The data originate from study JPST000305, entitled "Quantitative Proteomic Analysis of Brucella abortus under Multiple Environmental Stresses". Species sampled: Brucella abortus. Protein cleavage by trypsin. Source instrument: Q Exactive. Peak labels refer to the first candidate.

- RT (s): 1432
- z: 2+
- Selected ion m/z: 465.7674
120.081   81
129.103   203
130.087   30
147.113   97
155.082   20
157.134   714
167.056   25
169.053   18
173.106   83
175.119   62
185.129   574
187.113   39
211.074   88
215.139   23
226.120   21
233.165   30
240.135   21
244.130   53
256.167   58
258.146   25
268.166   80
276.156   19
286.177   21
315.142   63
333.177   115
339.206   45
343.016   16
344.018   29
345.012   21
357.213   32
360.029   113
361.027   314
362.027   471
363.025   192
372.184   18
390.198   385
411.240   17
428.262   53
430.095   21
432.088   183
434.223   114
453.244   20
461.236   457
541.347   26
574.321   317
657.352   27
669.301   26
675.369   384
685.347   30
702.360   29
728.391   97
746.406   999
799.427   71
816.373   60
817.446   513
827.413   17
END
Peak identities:
y_1 +K 147.113
y_2 +E 276.156
y_3 +G 333.177
y_4 +G 390.198
y_5 +A 461.236
y_6 +L 574.321
y_7 +T 675.369
y_8 +A 746.406
y_9 +A 817.446
b_2 +LA 185.129
b_3 +A 256.167
b_4 +T 357.213
y_1-H2O 129.103
y_1-NH3 130.087
y_2-H2O 258.146
y_4-H2O 372.184
y_7-H2O 657.352
y_8-H2O 728.391
y_9-H2O 799.427
b_4-H2O 339.206
a_2 157.134
internal-TL 215.139
internal-AAT-H2O 226.120
internal-AAT 244.130
internal-ATL-H2O 268.166
internal-ATL 286.177
Peptide: LAATLAGGEK
Assignment confidence: very high
Chemical formula: C40H71N11O14
Precursor error: +2.2 ppm
Bonds covered: 9 of 9
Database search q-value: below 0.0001
Observed mass: 929.520 Da
Stretches of unproven order: none